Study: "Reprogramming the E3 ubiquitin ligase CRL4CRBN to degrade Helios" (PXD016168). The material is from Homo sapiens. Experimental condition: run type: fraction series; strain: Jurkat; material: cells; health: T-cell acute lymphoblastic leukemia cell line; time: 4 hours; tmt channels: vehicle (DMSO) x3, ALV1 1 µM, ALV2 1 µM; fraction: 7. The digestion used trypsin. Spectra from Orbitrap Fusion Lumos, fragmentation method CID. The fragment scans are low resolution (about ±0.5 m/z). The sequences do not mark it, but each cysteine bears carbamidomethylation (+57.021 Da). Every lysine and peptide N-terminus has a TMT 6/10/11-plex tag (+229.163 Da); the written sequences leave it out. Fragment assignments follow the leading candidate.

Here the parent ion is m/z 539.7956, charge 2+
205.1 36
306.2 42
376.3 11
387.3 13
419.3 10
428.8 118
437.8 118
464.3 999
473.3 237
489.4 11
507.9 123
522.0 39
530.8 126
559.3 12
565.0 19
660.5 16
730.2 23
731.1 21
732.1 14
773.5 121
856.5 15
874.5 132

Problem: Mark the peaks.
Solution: y2 at 205.1, y3 at 306.2, prec-H2O^2 at 530.8, b3 at 559.3, b4 at 660.5, b5 at 773.5, b6-H2O at 856.5, b6 at 874.5

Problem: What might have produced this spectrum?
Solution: EVTTLTAD
How sure: 99%
Not ruled out: none

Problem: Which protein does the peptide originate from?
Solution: Ubiquitin-conjugating enzyme E2 S (UBE2S, Q16763), residues 19 to 26.

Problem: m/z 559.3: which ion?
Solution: At m/z 559.3: b3, corresponding to the first 3 residues (EVT), charge 1+.

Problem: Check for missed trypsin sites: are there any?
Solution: No missed cleavages.

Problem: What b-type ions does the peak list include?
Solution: b3, b4, b5 and b6.